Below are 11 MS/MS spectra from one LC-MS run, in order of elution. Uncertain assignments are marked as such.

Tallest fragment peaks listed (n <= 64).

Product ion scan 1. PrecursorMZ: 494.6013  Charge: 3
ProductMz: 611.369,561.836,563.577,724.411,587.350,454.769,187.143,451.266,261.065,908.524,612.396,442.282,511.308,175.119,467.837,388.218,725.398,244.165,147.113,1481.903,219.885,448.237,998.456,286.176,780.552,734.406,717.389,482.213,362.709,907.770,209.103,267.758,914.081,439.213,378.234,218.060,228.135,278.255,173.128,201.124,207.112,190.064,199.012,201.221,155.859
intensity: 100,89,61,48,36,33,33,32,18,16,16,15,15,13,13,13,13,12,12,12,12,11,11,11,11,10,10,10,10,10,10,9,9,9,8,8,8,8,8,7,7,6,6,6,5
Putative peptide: (carb)-GC(cam)VTIAIHAKPGSK 99%
Mods: carbamylation on the N-terminus and carbamidomethylation on C2 | Matched intensity: 52% | Bond coverage: 8 of 13 | From protein: UPF0235 protein C15orf40 (C15orf40, Q8WUR7) | Species: Homo sapiens
Peaks accounted for: 147.113 is y1 | 388.218 is y4 | 587.350 is y6 | 724.411 is y7 | 362.709 is y7(2+) | 908.524 is y9 | 454.769 is y9(2+) | 511.308 is y10(2+) | 561.836 is y11(2+) | 611.369 is y12(2+) | 261.065 is b2 | 173.128 is int VT-CO | 201.124 is int VT | 209.103 is int HA | 286.176 is int TIA

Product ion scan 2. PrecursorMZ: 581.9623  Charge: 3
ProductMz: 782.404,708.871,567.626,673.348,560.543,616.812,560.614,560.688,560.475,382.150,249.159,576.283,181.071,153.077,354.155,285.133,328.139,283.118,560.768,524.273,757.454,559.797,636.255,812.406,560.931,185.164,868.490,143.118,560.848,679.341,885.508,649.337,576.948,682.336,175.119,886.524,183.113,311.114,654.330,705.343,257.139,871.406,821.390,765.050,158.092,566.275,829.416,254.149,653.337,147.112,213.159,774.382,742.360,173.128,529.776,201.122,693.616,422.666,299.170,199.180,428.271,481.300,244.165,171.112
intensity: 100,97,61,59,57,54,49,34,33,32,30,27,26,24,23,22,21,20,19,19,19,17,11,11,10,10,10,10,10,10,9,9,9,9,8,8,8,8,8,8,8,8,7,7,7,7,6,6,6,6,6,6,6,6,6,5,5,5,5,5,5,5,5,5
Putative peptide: (carb)-HFAINAAFSANERPR 99%
Mods: carbamylation on the N-terminus | Matched intensity: 44% | Bond coverage: 9 of 14 | From protein: MSL complex subunit 3 (MSL3, Q8N5Y2) | Species: Homo sapiens
Peaks accounted for: 175.119 is y1 | 428.271 is y3 | 829.416 is y7 | 524.273 is y9(2+) | 559.797 is y10(2+) | 616.812 is y11(2+) | 673.348 is y12(2+) | 708.871 is y13(2+) | 782.404 is y14(2+) | 181.071 is b1 | 328.139 is b2 | 158.092 is y1-NH3 | 653.337 is y5-H2O | 654.330 is y5-NH3 | 812.406 is y7-NH3 | 679.341 is b6-H2O | 153.077 is a1 | 576.283 is parent-NH3(3+) | 299.170 is int AIN

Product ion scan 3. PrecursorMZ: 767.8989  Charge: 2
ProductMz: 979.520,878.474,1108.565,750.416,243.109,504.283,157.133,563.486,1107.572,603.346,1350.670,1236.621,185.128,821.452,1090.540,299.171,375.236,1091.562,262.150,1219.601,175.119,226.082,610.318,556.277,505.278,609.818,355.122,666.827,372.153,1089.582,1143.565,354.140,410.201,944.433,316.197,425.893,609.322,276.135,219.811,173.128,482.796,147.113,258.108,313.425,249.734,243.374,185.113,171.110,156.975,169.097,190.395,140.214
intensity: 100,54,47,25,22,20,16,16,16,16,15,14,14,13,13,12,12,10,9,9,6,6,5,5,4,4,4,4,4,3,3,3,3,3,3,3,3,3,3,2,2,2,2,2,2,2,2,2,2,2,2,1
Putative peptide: AINQQ(deam)TGAFVEISR 65% / AINQ(deam)QTGAFVEISR 30%
Positional isomers that this scan does not fully resolve.
From protein: Far upstream element-binding protein 2 (KHSRP, Q92945) | Species: Homo sapiens
Peaks accounted for for the first candidate: 175.119 is y1 | 262.150 is y2 | 375.236 is y3 | 504.283 is y4 | 603.346 is y5 | 750.416 is y6 | 821.452 is y7 | 878.474 is y8 | 979.520 is y9 | 1108.565 is y10 | 1236.621 is y11 | 1350.670 is y12 | 185.128 is b2 | 299.171 is b3 | 556.277 is b5 | 1219.601 is y11-NH3 | 666.827 is y12-H2O(2+) | 410.201 is b4-NH3 | 157.133 is a2 | 243.109 is int NQ | 258.108 is int QQ(deam) | 276.135 is int GAF | 372.153 is int NQQ(deam)

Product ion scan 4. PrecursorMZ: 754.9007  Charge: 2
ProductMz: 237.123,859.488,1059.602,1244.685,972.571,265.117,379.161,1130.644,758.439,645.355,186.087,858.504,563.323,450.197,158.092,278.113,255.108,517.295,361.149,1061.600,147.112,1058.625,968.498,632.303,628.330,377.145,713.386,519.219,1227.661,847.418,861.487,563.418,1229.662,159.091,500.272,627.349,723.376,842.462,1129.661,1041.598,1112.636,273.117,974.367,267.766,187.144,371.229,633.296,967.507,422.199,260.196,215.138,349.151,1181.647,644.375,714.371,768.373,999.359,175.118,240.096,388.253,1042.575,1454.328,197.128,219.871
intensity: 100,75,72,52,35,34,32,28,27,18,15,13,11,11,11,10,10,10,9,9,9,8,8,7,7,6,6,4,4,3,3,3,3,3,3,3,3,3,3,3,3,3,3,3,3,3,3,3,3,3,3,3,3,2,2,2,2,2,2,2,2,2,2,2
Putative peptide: TYNASITLQQ(deam)QLK 90% / TYNASITLQQQ(deam)LK 10%
Positional isomers that this scan does not fully resolve.
Mods: deamidation on Q10 | Matched intensity: 84% | Bond coverage: 11 of 12 | From protein: DNA topoisomerase 1 (TOP1, P11387) | Species: Homo sapiens
Peaks accounted for for the first candidate: 147.112 is y1 | 260.196 is y2 | 388.253 is y3 | 517.295 is y4 | 645.355 is y5 | 758.439 is y6 | 859.488 is y7 | 972.571 is y8 | 1059.602 is y9 | 1130.644 is y10 | 1244.685 is y11 | 265.117 is b2 | 379.161 is b3 | 450.197 is b4 | 371.229 is y3-NH3 | 500.272 is y4-NH3 | 628.330 is y5-NH3 | 842.462 is y7-NH3 | 1041.598 is y9-H2O | 1042.575 is y9-NH3 | 1112.636 is y10-H2O | 1227.661 is y11-NH3 | 361.149 is b3-H2O | 519.219 is b5-H2O | 632.303 is b6-H2O | 847.418 is b8-NH3 | 237.123 is a2 | 158.092 is int NA-CO | 186.087 is int NA | 187.144 is int IT-CO | 197.128 is int IT-H2O | 215.138 is int IT | 255.108 is int NAS-H2O | 273.117 is int NAS | 278.113 is int YN | 349.151 is int YNA

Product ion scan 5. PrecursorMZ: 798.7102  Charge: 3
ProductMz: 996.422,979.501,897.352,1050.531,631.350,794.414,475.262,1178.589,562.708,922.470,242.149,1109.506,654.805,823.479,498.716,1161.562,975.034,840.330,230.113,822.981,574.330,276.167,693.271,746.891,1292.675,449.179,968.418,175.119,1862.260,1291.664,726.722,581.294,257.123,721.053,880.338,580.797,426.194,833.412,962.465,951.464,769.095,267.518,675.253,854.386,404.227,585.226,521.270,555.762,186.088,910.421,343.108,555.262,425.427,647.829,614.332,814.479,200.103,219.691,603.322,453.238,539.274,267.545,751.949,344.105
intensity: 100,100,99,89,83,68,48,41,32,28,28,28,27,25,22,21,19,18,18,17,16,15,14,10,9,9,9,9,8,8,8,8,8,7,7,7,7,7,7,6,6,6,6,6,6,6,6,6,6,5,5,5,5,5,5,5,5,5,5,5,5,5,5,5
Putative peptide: (carb)-M(ox)GYQC(cam)TFGVLQAGQYGVAQTR 90%
Mods: carbamylation on the N-terminus, oxidation on M1 and carbamidomethylation on C5 | Matched intensity: 51% | Bond coverage: 12 of 20 | From protein: DNA (cytosine-5)-methyltransferase 1 (DNMT1, P26358) | Species: Homo sapiens
Peaks accounted for: 175.119 is y1 | 276.167 is y2 | 404.227 is y3 | 475.262 is y4 | 574.330 is y5 | 631.350 is y6 | 794.414 is y7 | 922.470 is y8 | 979.501 is y9 | 1050.531 is y10 | 1178.589 is y11 | 1291.664 is y12 | 962.465 is y9-NH3 | 1161.562 is y11-NH3 | 580.797 is y11-H2O(2+) | 186.088 is int GQ | 200.103 is int QA | 230.113 is int QT | 242.149 is int LQ | 257.123 is int QAG | 581.294 is y11-H2O(2+) iso1 | 1292.675 is y12 iso1

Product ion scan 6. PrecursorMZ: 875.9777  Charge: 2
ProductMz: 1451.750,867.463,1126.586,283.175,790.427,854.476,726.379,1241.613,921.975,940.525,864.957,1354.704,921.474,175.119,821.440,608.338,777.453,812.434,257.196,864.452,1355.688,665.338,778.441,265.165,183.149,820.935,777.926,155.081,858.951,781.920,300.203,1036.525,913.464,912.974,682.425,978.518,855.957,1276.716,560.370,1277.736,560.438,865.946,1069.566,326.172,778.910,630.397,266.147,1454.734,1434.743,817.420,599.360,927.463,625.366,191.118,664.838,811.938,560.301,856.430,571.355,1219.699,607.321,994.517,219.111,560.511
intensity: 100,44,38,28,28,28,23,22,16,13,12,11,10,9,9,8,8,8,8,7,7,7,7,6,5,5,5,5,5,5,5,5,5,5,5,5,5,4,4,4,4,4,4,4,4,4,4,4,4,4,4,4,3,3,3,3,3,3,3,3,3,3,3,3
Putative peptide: (carb)-KKPLDGEYFTLQIR 98%
Mods: carbamylation on the N-terminus | Matched intensity: 57% | Bond coverage: 9 of 13 | From protein: Cellular tumor antigen p53 (TP53, P04637) | Species: Homo sapiens
Peaks accounted for: 175.119 is y1 | 630.397 is y5 | 940.525 is y7 | 1069.566 is y8 | 1126.586 is y9 | 1241.613 is y10 | 1354.704 is y11 | 1451.750 is y12 | 726.379 is y12(2+) | 790.427 is y13(2+) | 300.203 is b2 | 625.366 is b5 | 781.920 is y13-NH3(2+) | 283.175 is b2-NH3 | 608.338 is b5-NH3 | 867.463 is parent-NH3(2+) | 326.172 is int PLD

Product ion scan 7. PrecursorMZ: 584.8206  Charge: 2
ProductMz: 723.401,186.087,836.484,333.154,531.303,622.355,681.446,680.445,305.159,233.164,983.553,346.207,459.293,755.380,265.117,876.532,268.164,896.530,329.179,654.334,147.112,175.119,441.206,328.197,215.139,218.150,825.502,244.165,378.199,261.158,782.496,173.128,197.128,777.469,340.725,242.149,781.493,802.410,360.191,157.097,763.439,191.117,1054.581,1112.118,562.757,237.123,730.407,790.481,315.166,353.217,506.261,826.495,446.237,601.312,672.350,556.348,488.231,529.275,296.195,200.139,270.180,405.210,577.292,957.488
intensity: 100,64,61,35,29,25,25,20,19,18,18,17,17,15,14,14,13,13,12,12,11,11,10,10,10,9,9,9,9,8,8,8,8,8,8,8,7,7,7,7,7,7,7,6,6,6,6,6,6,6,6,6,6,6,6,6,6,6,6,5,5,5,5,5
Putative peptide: (carb)-AAFITYLQAK 99%
Mods: carbamylation on the N-terminus | Matched intensity: 61% | Bond coverage: 9 of 9 | From protein: Msx2-interacting protein (SPEN, Q96T58) | Species: Homo sapiens
Peaks accounted for: 147.112 is y1 | 218.150 is y2 | 346.207 is y3 | 459.293 is y4 | 622.355 is y5 | 723.401 is y6 | 836.484 is y7 | 983.553 is y8 | 1054.581 is y9 | 186.087 is b2 | 333.154 is b3 | 446.237 is b4 | 200.139 is y2-H2O | 328.197 is y3-H2O | 329.179 is y3-NH3 | 529.275 is b5-H2O | 305.159 is a3 | 197.128 is int IT-H2O | 215.139 is int IT | 233.164 is int FI-CO | 237.123 is int TY-CO | 242.149 is int LQ | 261.158 is int FI | 265.117 is int TY | 360.191 is int ITY-H2O | 378.199 is int ITY | 405.210 is int YLQ | 506.261 is int TYLQ

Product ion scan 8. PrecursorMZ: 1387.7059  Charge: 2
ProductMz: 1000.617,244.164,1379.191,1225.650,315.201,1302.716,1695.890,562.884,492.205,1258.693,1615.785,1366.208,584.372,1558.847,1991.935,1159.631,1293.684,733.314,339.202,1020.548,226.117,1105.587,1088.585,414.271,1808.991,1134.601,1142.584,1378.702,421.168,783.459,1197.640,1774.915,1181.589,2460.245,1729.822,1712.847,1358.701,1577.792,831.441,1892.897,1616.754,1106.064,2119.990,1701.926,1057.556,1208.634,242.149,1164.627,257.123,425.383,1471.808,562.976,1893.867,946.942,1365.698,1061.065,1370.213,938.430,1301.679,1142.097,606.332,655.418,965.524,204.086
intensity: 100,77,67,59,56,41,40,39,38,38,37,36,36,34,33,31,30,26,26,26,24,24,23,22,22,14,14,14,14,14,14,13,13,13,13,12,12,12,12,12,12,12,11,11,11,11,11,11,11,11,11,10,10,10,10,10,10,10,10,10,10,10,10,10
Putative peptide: (carb)-ETFASTASQLHSNVVNYVQQIVAPK 99%
Mods: carbamylation on the N-terminus | Matched intensity: 48% | Bond coverage: 16 of 24 | From protein: Aminopeptidase B (RNPEP, Q9H4A4) | Species: Homo sapiens
Peaks accounted for: 244.164 is y2 | 315.201 is y3 | 414.271 is y4 | 655.418 is y6 | 783.459 is y7 | 1159.631 is y10 | 1258.693 is y11 | 1471.808 is y13 | 1558.847 is y14 | 1695.890 is y15 | 1808.991 is y16 | 1142.097 is y21(2+) | 1301.679 is y24(2+) | 421.168 is b3 | 492.205 is b4 | 1615.785 is b15 | 1729.822 is b16 | 1892.897 is b17 | 946.942 is b17(2+) | 1991.935 is b18 | 2119.990 is b19 | 2460.245 is b22 | 733.314 is b7-H2O | 938.430 is b17-NH3(2+) | 1378.702 is parent-H2O(2+) | 1379.191 is parent-NH3(2+) | 242.149 is int QL | 257.123 is int QQ

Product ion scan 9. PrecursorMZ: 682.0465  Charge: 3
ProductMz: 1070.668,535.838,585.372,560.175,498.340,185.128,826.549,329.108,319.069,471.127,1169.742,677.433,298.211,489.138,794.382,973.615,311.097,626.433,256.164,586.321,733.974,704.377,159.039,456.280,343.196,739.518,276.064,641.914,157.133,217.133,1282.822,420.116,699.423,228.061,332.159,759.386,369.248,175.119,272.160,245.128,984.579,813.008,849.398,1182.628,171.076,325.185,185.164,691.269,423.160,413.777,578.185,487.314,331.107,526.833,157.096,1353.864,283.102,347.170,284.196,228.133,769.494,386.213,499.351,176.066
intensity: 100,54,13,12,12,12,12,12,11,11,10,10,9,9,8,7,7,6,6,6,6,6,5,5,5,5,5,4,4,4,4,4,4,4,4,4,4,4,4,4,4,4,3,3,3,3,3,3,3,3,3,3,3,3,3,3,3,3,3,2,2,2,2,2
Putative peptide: (carb)-DC(cam)TSALALVPFSIKPLLR 99%
Mods: carbamylation on the N-terminus and carbamidomethylation on C2 | Matched intensity: 77% | Bond coverage: 15 of 17 | From protein: Mitochondrial import receptor subunit TOM34 (TOMM34, Q15785) | Species: Homo sapiens
Peaks accounted for: 175.119 is y1 | 498.340 is y4 | 626.433 is y5 | 739.518 is y6 | 826.549 is y7 | 413.777 is y7(2+) | 973.615 is y8 | 487.314 is y8(2+) | 1070.668 is y9 | 535.838 is y9(2+) | 1169.742 is y10 | 585.372 is y10(2+) | 1282.822 is y11 | 641.914 is y11(2+) | 1353.864 is y12 | 677.433 is y12(2+) | 733.974 is y13(2+) | 769.494 is y14(2+) | 813.008 is y15(2+) | 159.039 is b1 | 319.069 is b2 | 420.116 is b3 | 578.185 is b5 | 691.269 is b6 | 526.833 is y9-H2O(2+) | 489.138 is b4-H2O | 560.175 is b5-H2O | 157.133 is int AL-CO | 185.128 is int AL | 217.133 is int PF-CO | 245.128 is int PF | 256.164 is int ALA | 272.160 is int SAL | 284.196 is int ALV | 298.211 is int LAL | 332.159 is int PFS | 343.196 is int SALA | 369.248 is int ALAL

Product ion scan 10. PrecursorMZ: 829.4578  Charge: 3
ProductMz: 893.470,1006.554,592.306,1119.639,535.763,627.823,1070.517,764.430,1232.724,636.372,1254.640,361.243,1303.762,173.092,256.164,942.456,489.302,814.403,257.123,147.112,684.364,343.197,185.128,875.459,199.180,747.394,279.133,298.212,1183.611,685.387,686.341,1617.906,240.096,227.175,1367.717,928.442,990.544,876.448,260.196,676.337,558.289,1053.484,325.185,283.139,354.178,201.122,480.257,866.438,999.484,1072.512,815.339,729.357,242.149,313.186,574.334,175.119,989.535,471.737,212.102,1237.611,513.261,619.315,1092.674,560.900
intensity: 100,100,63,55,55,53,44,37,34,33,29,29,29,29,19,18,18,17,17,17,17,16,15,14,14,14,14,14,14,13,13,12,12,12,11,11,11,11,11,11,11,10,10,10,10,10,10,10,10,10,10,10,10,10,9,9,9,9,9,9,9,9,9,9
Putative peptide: AALSSQQQQQLALLLQ(deam)QFQTLK 95%
Mods: deamidation on Q16 | Matched intensity: 66% | Bond coverage: 18 of 21 | From protein: GRB10-interacting GYF protein 2 (GIGYF2, Q6Y7W6) | Species: Homo sapiens
Peaks accounted for: 147.112 is y1 | 260.196 is y2 | 361.243 is y3 | 489.302 is y4 | 636.372 is y5 | 764.430 is y6 | 893.470 is y7 | 1006.554 is y8 | 1119.639 is y9 | 1232.724 is y10 | 1303.762 is y11 | 256.164 is b3 | 343.197 is b4 | 558.289 is b6 | 686.341 is b7 | 814.403 is b8 | 942.456 is b9 | 1070.517 is b10 | 1183.611 is b11 | 1254.640 is b12 | 1367.717 is b13 | 747.394 is y6-NH3 | 875.459 is y7-H2O | 876.448 is y7-NH3 | 989.535 is y8-NH3 | 325.185 is b4-H2O | 1053.484 is b10-NH3 | 1237.611 is b12-NH3 | 185.128 is int AL | 199.180 is int LL-CO | 201.122 is int LS | 227.175 is int LL | 242.149 is int QL | 257.123 is int QQ | 298.212 is int LAL | 313.186 is int QLA | 990.544 is y8-NH3 iso1

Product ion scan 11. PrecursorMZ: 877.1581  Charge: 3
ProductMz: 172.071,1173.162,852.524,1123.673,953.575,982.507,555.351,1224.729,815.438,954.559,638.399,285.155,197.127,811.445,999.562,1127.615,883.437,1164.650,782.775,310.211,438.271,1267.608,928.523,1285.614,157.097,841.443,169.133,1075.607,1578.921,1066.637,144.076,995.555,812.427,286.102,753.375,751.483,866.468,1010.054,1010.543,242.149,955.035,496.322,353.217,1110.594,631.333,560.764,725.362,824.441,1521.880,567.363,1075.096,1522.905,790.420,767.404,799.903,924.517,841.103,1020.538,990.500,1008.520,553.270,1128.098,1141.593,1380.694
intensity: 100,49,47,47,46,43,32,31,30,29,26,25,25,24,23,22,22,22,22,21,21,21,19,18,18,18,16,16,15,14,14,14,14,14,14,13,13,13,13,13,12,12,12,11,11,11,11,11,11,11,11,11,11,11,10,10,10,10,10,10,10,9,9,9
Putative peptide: (carb)-QIPVLQTNNGPSLTGLTTIAAHLVK 99%
Mods: carbamylation on the N-terminus | Matched intensity: 48% | Bond coverage: 13 of 24 | From protein: Eukaryotic translation elongation factor 1 epsilon-1 (EEF1E1, O43324) | Species: Homo sapiens
Peaks accounted for: 496.322 is y4 | 567.363 is y5 | 638.399 is y6 | 751.483 is y7 | 852.524 is y8 | 953.575 is y9 | 1123.673 is y11 | 1224.729 is y12 | 1521.880 is y15 | 1578.921 is y16 | 1075.096 is y21(2+) | 1173.162 is y23(2+) | 172.071 is b1 | 285.155 is b2 | 1010.054 is y20-NH3(2+) | 1164.650 is y23-NH3(2+) | 144.076 is a1 | 169.133 is int PV-CO | 197.127 is int PV | 242.149 is int LQ | 310.211 is int IPV | 438.271 is int PVLQ | 1075.607 is y21(2+) iso1

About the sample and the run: The sample originates from Homo sapiens. Sample details: strain: NB4; material: cells; medium: RPMI-1640; method: label-free nanoLC-MS/MS, Q Exactive, Top10 HCD. The sample was digested using trypsin. Fragmentation mode: HCD.